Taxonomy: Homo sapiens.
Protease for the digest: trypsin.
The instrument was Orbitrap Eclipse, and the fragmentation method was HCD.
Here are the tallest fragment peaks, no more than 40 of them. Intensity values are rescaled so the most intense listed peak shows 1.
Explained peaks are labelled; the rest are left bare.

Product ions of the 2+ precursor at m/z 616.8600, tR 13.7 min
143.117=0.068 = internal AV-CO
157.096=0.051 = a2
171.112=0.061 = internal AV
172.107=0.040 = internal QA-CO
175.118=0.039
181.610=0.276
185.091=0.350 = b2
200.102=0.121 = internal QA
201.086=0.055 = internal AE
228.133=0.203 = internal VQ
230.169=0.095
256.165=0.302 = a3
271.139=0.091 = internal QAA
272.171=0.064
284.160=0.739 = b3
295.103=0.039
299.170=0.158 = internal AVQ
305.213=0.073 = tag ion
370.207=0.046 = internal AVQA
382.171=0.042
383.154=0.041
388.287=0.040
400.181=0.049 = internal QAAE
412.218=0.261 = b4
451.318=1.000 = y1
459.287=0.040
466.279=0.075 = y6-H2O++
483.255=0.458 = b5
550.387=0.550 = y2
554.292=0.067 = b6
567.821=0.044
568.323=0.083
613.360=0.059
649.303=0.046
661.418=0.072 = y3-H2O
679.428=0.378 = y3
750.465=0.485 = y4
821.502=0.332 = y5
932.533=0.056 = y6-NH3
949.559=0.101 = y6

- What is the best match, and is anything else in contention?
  {"[Acetyl]-AAVQAAEVK[TMTpro]": "secure, 99%"}

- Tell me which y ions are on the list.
  y1, y2, y3, y4, y5 and y6.

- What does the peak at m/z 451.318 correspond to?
  What appears at m/z 451.318 is y1, namely the last residue (K), charge 1+.

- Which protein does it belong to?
  Lysine--tRNA ligase (KARS1, Q15046), residues 2 to 10.